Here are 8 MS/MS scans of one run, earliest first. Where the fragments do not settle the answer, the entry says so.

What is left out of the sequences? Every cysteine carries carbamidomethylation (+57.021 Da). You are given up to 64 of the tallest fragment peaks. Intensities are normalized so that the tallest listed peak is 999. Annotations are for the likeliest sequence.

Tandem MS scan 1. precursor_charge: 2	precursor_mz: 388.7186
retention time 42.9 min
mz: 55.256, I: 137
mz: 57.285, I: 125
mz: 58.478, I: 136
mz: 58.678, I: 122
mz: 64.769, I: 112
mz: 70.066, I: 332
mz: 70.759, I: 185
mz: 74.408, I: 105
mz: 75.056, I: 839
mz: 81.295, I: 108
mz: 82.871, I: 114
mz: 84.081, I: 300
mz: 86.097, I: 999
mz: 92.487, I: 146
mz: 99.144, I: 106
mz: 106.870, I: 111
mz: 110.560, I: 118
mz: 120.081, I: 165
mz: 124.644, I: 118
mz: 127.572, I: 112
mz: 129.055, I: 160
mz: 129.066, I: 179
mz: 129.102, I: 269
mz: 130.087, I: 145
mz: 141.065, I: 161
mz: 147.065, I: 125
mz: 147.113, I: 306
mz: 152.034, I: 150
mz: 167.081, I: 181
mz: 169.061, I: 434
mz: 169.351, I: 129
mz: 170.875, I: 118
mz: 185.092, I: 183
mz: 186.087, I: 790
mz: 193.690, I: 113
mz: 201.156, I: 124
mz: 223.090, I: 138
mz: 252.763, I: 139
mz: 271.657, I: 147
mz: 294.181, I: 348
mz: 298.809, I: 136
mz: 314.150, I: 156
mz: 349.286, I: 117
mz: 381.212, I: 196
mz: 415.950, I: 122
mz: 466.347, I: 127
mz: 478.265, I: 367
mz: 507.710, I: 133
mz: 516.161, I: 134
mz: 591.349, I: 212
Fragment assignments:
147.113: y1 +K
294.181: y2 +F
381.212: y3 +S
478.265: y4 +P
591.349: y5 +L
186.087: b2 +GQ
129.102: y1-18
130.087: y1-17
169.061: b2-17
167.081: internal-PS-18
185.092: internal-PS
70.066: P immonium
84.081: K-17 immonium
86.097: L/I immonium
120.081: F immonium
Plausible peptides: {"GQLPSFK": 0.85}

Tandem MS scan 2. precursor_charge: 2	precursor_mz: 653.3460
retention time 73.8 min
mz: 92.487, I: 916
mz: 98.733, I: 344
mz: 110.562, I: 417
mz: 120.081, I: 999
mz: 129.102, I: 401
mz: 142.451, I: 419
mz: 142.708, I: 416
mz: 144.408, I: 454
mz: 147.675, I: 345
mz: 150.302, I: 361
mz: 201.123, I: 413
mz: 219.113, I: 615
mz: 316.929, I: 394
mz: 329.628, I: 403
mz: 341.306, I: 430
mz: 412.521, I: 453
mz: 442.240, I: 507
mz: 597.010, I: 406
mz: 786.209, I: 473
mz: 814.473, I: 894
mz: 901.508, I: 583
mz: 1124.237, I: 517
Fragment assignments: none made
Plausible peptides: unassigned

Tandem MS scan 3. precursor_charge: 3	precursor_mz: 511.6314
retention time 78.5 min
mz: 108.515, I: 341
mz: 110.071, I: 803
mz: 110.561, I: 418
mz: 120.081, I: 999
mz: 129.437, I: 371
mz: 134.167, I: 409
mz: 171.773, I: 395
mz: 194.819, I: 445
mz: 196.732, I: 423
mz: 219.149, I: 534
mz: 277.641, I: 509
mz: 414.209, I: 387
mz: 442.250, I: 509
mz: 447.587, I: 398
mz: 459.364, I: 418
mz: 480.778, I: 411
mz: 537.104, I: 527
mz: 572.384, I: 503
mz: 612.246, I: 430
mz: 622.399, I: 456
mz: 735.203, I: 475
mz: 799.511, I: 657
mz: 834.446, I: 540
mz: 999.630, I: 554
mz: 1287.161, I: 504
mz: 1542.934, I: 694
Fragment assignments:
572.384: y5
799.511: y7 +NL
999.630: y9 +SL
219.149: a2
120.081: F immonium
Plausible peptides: {"VFSEASLNLVAVRK": 0.60}

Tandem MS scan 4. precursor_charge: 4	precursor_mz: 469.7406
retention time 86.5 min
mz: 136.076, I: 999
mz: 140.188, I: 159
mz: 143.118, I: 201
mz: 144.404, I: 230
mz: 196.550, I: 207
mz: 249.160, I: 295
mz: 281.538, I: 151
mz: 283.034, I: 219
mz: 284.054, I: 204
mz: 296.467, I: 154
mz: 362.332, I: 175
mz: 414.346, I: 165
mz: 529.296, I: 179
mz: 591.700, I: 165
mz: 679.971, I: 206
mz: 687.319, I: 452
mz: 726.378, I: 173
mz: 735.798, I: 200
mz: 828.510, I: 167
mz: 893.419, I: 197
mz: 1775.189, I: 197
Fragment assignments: none made
Plausible peptides: no confident match

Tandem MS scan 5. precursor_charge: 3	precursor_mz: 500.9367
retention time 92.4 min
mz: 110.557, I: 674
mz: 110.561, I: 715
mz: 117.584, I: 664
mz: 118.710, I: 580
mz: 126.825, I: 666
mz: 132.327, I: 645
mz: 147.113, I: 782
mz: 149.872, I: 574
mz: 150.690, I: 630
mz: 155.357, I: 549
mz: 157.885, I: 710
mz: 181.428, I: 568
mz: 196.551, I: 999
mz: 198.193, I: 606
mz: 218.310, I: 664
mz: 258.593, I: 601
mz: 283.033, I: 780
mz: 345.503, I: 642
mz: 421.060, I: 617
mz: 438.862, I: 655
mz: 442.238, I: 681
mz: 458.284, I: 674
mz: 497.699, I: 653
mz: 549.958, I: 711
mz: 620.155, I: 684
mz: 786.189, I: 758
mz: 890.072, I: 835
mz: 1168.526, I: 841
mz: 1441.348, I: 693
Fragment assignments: none made
Plausible peptides: not identified

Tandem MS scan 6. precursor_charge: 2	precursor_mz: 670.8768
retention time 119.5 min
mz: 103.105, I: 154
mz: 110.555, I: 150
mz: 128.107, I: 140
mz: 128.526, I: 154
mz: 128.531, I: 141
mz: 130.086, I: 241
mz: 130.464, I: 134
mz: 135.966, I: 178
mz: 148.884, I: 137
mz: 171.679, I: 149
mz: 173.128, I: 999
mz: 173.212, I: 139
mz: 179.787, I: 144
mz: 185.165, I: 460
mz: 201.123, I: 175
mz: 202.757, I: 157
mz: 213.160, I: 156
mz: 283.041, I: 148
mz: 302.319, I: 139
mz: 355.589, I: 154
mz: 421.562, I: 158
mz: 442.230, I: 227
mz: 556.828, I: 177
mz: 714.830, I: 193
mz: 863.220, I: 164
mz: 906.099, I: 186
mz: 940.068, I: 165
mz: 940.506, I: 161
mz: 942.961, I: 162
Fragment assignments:
940.506: y8
201.123: b2 +TV
130.086: y1-17
173.128: a2
Plausible peptides: {"TVTVGEYALLFK": 0.60}

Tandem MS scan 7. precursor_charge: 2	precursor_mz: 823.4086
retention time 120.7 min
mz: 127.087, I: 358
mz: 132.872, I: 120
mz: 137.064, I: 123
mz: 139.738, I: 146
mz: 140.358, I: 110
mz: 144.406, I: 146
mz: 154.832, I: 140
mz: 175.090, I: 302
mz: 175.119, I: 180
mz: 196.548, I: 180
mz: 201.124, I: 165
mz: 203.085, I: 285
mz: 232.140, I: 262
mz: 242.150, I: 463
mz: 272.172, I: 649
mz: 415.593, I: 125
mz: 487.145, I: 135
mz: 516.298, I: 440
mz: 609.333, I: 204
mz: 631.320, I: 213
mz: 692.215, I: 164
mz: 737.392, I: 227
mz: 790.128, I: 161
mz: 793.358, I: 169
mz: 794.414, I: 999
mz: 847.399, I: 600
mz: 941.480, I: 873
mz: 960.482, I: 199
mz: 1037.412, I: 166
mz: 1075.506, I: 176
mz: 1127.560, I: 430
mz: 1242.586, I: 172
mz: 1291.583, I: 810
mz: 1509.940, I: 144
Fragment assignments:
175.119: y1 +R
232.140: y2 +G
960.482: y8
1291.583: y11 +DES
242.150: b2 +LQ
Plausible peptides: {"LQLDESTRQLDDGR": 0.60}

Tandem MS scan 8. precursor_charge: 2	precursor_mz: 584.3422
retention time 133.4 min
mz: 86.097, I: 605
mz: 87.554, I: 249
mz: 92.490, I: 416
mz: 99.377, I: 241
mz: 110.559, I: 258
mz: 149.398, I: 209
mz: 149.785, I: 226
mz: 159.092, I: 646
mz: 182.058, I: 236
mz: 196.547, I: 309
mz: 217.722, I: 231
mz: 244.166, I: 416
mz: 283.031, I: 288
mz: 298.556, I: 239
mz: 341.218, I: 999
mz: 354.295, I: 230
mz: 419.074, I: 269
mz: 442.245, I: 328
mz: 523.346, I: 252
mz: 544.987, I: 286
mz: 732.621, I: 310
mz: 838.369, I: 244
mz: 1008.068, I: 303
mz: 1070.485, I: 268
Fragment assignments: none made
Plausible peptides: none found

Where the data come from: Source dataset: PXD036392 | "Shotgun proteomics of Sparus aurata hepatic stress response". The sample analysed here came from Sparus aurata. Protein digestion was performed with trypsin. Acquisition was done on Q Exactive.